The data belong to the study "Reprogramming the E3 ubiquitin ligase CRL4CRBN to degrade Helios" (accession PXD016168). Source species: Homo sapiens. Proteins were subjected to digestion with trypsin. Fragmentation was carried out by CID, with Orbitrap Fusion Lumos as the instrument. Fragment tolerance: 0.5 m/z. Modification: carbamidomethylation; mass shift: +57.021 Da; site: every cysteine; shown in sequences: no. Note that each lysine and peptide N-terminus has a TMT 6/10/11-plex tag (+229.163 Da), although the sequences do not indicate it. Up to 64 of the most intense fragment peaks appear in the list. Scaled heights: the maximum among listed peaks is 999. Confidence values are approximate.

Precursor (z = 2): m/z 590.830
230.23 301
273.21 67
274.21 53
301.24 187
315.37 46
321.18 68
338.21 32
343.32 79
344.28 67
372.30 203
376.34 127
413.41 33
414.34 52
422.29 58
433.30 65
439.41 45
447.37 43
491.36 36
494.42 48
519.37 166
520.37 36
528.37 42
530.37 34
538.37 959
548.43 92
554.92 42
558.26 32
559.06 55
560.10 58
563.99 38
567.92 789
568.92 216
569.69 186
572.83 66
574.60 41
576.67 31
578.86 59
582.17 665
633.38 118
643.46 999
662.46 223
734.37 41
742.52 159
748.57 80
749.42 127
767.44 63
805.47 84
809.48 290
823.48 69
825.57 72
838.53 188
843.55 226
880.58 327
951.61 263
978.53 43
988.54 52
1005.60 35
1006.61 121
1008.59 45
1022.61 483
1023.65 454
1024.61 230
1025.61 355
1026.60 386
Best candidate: LANDVTYR
Estimated confidence: 99%
Lower-ranked matches: none close
Modified residues: only the fixed ones
Elemental formula: C49[13C]4H86N13[15N]O16
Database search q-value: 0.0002
Measured neutral mass: 1179.645 Da
Fragment ions:
ion	m/z
a1	315.37
y2-NH3	321.18
y2	338.21
b1	343.32
b2	414.34
y3-NH3	422.29
y3	439.41
b3	528.37
y4	538.37
p-H2O²⁺	582.17
b4	643.46
b5	742.52
y6-H2O	749.42
y6	767.44
b6-H2O	825.57
y7	838.53
b6	843.55
b7-H2O	988.54
b7	1006.61